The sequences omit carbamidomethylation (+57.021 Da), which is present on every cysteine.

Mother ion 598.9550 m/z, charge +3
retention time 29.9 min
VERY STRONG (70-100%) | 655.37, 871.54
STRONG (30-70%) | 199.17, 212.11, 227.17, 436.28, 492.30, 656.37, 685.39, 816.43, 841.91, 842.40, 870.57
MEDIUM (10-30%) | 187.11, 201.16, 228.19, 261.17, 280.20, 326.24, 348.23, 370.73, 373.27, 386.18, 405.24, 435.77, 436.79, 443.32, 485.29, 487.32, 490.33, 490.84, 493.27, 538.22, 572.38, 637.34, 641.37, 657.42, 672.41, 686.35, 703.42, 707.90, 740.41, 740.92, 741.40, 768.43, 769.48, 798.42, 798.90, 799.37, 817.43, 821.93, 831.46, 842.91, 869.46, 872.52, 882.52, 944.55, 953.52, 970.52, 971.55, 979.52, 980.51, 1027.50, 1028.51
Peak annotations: {"261.17": "y3 +GGK", "348.23": "y4 +S", "405.24": "y5 +G", "492.30": "y6 +S", "655.37": "y7 +Y", "768.43": "y8 +I", "882.52": "y9 +N", "979.52": "y10 +P", "490.33": "y10^2", "869.46": "y16^2", "538.22": "b5", "685.39": "b6 +F", "816.43": "b7 +M", "1027.50": "b9 +PN", "187.11": "y2-NH3", "637.34": "y7-H2O", "798.42": "b7-H2O", "493.27": "y6 iso1", "656.37": "y7 iso1", "686.35": "b6 iso1", "817.43": "b7 iso1", "1028.51": "b9 iso1"}
Match: GTHLEFMPNIYSGSGGK, high, 99%
PTMs: none
Formula: C79H119N21O25S
Calculated mass: 1793.8407 Da
Error: +1.4 ppm
Explained intensity: 40%
Bonds covered: 11 of 16
Protein: Protein pelota homolog (pelA, A9A148)
Residues: 148-164
Neutral mass: 1793.843 Da
Order taken from the database: T2-E5, G15-K17

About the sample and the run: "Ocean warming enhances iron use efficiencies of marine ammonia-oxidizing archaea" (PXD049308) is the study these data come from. The biological source of the sample is Nitrosopumilus maritimus SCM1. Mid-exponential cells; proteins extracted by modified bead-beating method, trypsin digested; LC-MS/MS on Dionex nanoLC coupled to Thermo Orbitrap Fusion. Recorded for this sample: strain: SCM1; material: whole cells; medium: trace metal clean medium with 1 mM ammonia. Proteolysis was carried out with trypsin. Instrument used: Orbitrap Fusion. Fragment masses are of low resolution, good to about 0.5 m/z.